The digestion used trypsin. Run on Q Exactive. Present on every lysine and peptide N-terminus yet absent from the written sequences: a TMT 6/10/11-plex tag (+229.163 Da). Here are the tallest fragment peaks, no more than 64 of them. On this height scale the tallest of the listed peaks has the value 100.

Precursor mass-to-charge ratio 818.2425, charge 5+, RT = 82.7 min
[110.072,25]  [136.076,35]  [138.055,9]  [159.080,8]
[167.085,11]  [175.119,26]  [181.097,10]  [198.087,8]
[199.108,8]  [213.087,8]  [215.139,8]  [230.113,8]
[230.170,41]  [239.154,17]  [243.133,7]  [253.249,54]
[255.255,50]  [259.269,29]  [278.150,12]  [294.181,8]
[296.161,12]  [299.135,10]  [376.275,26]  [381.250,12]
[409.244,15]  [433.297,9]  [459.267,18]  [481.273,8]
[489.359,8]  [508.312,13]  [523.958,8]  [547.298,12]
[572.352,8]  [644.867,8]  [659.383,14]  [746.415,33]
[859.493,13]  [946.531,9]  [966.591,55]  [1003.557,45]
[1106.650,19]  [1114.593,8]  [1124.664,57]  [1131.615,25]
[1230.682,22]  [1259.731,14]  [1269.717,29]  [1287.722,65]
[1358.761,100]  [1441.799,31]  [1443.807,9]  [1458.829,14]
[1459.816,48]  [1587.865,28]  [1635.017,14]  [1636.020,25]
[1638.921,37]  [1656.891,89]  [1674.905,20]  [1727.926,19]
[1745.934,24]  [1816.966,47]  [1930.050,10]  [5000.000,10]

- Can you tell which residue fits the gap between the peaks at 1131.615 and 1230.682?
  A residue mass of 99.068, that of valine (V), matches the observed gap of 99.067.

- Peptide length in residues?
  It has 38 residues.

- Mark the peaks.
  y1 +R at 175.12, y4 +GNL at 459.27, y5 +I at 572.35, y6 +S at 659.38, y7 +S at 746.42, y8 +L at 859.49, y9 +S at 946.53, y10 +G at 1003.56, y11 +Q at 1131.62, y12 +V at 1230.68, y16 at 1638.92, b7 at 966.59, b9 +GT at 1124.66, b10 +Y at 1287.72, b11 +A at 1358.76, b12 +T at 1459.82, b13 +Q at 1587.87, b14 +S at 1674.91, b15 +A at 1745.93, b16 +A at 1816.97, b17 +L at 1930.05, y11-NH3 at 1114.59, b9-H2O at 1106.65, b10-H2O at 1269.72, b12-H2O at 1441.80, b14-H2O at 1656.89, b15-H2O at 1727.93, a10 at 1259.73, internal-PT-H2O at 181.10, internal-PT at 199.11, internal-TL at 215.14, internal-TQ at 230.11, internal-LE at 243.13, internal-PPT-H2O at 278.15, internal-PPT at 296.16, internal-PPTL at 409.24, internal-PPTLV at 508.31, imm. Y at 136.08, whole tag at 230.17

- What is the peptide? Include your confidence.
  #1 RPAILADGTYATQSAALETAMSPPTLVQGSLSSIGNLR - 0.99